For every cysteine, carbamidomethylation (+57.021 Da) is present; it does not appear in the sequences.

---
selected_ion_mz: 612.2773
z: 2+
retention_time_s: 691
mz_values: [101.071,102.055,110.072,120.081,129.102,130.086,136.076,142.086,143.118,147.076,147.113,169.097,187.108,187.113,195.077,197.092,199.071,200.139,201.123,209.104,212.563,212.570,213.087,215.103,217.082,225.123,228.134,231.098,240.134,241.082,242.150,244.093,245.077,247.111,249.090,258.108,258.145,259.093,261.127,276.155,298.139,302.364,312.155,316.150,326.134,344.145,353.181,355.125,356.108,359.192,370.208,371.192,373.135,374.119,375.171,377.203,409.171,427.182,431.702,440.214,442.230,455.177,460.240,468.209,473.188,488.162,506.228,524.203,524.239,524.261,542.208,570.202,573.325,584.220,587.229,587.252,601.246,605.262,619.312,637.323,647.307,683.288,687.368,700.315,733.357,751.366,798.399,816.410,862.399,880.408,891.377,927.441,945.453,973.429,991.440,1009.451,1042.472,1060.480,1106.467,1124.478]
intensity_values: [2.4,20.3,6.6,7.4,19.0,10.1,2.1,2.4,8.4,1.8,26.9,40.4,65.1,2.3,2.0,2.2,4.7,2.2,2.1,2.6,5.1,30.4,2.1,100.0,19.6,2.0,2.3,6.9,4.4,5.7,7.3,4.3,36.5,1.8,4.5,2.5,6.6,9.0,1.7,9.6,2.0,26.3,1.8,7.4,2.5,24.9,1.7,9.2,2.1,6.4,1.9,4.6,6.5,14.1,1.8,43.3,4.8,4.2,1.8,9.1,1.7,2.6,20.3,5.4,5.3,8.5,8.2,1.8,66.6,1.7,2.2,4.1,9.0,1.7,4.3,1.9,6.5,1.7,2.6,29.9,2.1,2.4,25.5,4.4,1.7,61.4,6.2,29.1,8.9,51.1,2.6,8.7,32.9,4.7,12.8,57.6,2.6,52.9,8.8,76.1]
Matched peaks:
ion	m/z
E immonium	102.055
y1-H2O	129.102
y1-NH3	130.086
y1	147.113
a2	187.108
b2-H2O	197.092
internal NI-CO	200.139
internal TE-H2O	213.087
b2	215.103
internal DE-CO	217.082
internal NI	228.134
internal TE	231.098
internal EE-H2O	241.082
internal EN	244.093
internal DE	245.077
internal M(ox)T	249.090
y2-H2O	258.145
internal EE	259.093
internal IM(ox)	261.127
y2	276.155
a3	316.150
b3-H2O	326.134
b3	344.145
internal EEN-H2O	355.125
internal DEE-H2O	356.108
y3-H2O	359.192
internal EEN	373.135
internal DEE	374.119
internal NIM(ox)	375.171
y3	377.203
y7-H2O++	431.702
b4-H2O	455.177
y4-CH4SO	460.240
b4	473.188
internal DEEN	488.162
y4-H2O	506.228
y4	524.239
b5-NH3	570.202
y5-CH4SO	573.325
b5	587.229
y5-H2O	619.312
y5	637.323
b6-NH3	683.288
y6-CH4SO	687.368
b6	700.315
y6-H2O	733.357
y6	751.366
y7-CH4SO	816.410
y7-H2O	862.399
y7	880.408
y8-CH4SO	945.453
y8-H2O	991.440
y8	1009.451
y9-CH4SO	1060.480
y9-H2O	1106.467
y9	1124.478
Hits:
1) VDEENIM(ox)TEK, probability 99%
Modified residues: oxidation on M7 | Elemental formula: C49H82N12O22S | Calculated monoisotopic mass: 1222.5387 Da | Error: +1.1 ppm | Matched intensity: 81% | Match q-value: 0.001 | Precursor neutral mass: 1222.540 Da | Residues the ladder does not order: none

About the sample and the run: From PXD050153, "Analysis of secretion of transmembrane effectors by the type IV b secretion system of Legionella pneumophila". The biological material was derived from Legionella pneumophila. Digestion was done with trypsin. The instrument in this experiment was Q Exactive; ions were fragmented by HCD.